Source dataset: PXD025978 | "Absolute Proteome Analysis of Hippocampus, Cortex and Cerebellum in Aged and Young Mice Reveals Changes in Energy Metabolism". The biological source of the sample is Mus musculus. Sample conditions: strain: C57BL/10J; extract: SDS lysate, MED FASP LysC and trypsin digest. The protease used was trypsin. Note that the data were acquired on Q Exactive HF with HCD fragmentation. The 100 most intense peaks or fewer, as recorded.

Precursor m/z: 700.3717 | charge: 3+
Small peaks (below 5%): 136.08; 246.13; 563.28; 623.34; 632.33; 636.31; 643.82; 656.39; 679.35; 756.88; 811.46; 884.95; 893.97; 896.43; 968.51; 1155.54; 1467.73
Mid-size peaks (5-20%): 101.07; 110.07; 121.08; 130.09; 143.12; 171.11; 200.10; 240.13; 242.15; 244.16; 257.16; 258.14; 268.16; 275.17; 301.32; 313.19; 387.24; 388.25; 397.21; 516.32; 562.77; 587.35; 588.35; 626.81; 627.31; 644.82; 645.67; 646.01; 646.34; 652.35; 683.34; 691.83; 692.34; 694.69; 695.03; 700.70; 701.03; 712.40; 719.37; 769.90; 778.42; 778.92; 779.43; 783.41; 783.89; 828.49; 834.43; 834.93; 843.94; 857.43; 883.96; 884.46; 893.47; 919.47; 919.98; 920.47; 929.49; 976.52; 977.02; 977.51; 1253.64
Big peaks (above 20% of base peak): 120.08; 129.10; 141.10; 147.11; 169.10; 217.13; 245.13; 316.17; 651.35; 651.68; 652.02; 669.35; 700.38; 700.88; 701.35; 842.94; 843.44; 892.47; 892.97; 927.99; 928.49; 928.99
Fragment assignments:
147.11	y1 +K
275.17	y2 +Q
388.25	y3 +L
516.32	y4 +Q
587.35	y5 +A
828.49	y7 +QL
778.42	y13^2+
842.94	y14^2+ +E
892.47	y15^2+ +V
927.99	y16^2+ +A
976.52	y17^2+ +P
651.35	y17^3+
245.13	b2 +FP
316.17	b3 +A
636.31	b11^2+
756.88	b13^2+ +QL
129.10	y1-H2O
130.09	y1-NH3
257.16	y2-H2O
258.14	y2-NH3
811.46	y7-NH3
769.90	y13-NH3^2+
834.43	y14-NH3^2+
883.96	y15-NH3^2+
919.47	y16-NH3^2+
783.41	b7-H2O
217.13	a2
694.69	p-NH3^3+
141.10	internal PA-CO
143.12	internal AV-CO
169.10	internal PA
171.11	internal AV
200.10	internal AQ
242.15	internal QL
268.16	internal PAV
313.19	internal QLA
397.21	internal PAVE
101.07	imm. Q
120.08	imm. F
121.08	imm. F isotope
246.13	b2 isotope
588.35	y5 isotope
651.68	y17^3+ isotope
652.02	y17^3+ 2nd isotope
652.35	y17^3+ 3rd isotope
695.03	p-NH3^3+ isotope
778.92	y13^2+ isotope
843.44	y14^2+ isotope
843.94	y14^2+ 2nd isotope
884.46	y15-NH3^2+ isotope
892.97	y15^2+ isotope
893.47	y15^2+ 2nd isotope
893.97	y15^2+ 3rd isotope
919.98	y16-NH3^2+ isotope
928.49	y16^2+ isotope
928.99	y16^2+ 2nd isotope
929.49	y16^2+ 3rd isotope
977.02	y17^2+ isotope
Possible peptides:
* FPAVETRNNNQQLAQLQK (high, 99%)
PTMs: none; Matched intensity: 69%; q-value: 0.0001; Protein match: Nck-associated protein 1 (Nckap1, P28660); Residues: 64-81; Taxon: Mus musculus; Residues the ladder does not order: T6-Q11, Q12-L13